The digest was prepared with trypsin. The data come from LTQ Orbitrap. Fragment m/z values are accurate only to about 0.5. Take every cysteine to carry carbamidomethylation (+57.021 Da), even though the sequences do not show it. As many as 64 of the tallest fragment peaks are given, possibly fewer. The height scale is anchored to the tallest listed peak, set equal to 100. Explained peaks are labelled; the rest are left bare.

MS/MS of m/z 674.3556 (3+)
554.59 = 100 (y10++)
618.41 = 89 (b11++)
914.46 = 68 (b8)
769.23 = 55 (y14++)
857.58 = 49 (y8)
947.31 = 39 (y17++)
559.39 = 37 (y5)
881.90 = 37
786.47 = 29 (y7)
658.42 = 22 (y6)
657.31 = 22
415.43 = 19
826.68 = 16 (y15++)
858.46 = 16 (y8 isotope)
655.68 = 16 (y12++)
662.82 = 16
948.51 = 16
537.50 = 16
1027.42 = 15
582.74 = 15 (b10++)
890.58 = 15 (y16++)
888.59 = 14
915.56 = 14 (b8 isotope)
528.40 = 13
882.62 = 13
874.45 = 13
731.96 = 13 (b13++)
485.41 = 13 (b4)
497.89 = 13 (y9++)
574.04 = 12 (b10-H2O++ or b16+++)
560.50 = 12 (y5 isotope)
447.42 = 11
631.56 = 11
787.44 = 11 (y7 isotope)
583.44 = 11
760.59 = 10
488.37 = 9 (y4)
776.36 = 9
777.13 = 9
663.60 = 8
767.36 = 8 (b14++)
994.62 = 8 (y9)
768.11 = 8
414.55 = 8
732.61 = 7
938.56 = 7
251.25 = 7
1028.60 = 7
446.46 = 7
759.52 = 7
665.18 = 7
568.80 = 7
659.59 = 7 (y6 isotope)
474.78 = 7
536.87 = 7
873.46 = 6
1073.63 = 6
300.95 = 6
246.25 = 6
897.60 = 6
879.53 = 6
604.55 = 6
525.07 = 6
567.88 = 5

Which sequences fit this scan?
KIQDNLSDLHAQVAANQR
Match probability: 0.99

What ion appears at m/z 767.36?
The signal at m/z 767.36 is annotated b14++: the first 14 residues (KIQDNLSDLHAQVA), charge 2+.

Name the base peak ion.
Identity of m/z 554.59: y10++ - the last 10 residues (LHAQVAANQR), charge 2+.

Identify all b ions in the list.
b4, b8, b10, b11, b13 and b14.